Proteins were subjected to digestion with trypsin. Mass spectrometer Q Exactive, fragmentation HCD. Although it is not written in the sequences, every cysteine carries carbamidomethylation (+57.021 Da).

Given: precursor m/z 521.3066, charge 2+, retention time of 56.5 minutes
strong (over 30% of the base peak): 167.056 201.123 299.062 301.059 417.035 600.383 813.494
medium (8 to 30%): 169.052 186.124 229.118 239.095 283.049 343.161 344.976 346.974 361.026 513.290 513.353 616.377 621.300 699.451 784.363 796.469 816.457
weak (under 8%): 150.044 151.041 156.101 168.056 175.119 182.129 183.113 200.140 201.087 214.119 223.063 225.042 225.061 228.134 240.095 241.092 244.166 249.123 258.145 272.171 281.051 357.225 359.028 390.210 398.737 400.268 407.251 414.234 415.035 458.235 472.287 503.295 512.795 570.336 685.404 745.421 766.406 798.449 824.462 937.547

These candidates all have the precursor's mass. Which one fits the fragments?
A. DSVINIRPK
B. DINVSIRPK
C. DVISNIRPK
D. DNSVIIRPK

B, DINVSIRPK.

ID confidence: confident
Matched peaks: {"a2": 201.123, "b2": 229.118, "y2": 244.166, "b3": 343.161, "internal-SIR": 357.225, "y7-NH3²⁺": 398.737, "y3": 400.268, "y7²⁺": 407.251, "internal-INVS": 414.234, "prec-NH3²⁺": 512.795, "y4": 513.353, "y5": 600.383, "y6": 699.451, "y7-NH3": 796.469, "b7": 798.449, "y7": 813.494}